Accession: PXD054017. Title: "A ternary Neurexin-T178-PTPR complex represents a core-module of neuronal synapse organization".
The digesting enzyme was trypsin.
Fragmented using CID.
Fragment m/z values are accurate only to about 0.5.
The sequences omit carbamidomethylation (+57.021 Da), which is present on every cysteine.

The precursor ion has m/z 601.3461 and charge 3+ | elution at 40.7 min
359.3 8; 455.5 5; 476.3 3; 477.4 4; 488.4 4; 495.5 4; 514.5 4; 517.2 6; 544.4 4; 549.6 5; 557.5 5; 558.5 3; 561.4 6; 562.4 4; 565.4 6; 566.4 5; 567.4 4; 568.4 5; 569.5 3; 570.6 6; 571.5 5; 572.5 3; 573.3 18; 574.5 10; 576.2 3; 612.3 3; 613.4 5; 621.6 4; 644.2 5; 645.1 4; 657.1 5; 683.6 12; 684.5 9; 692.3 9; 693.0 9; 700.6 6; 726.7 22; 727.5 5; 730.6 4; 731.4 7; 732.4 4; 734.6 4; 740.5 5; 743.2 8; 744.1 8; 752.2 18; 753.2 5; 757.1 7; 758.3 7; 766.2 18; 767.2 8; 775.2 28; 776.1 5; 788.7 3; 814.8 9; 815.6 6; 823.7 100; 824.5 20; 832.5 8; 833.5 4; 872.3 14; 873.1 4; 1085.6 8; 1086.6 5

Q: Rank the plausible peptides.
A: RPPPLRPGVTSAPGFPR [99%]

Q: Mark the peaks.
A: {"476.3": "y4", "573.3": "y5", "731.4": "y7", "832.5": "y8", "1085.6": "y11", "621.6": "y12++", "726.7": "y14++", "775.2": "y15++", "823.7": "y16++", "561.4": "b5", "359.3": "b6++", "692.3": "b14++", "544.4": "b5-NH3", "683.6": "b14-H2O++", "766.2": "b15++ or y15-H2O++", "814.8": "b16++ or y16-H2O++", "732.4": "y7 M+1", "833.5": "y8 M+1", "1086.6": "y11 M+1"}

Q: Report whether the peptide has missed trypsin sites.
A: No site was missed.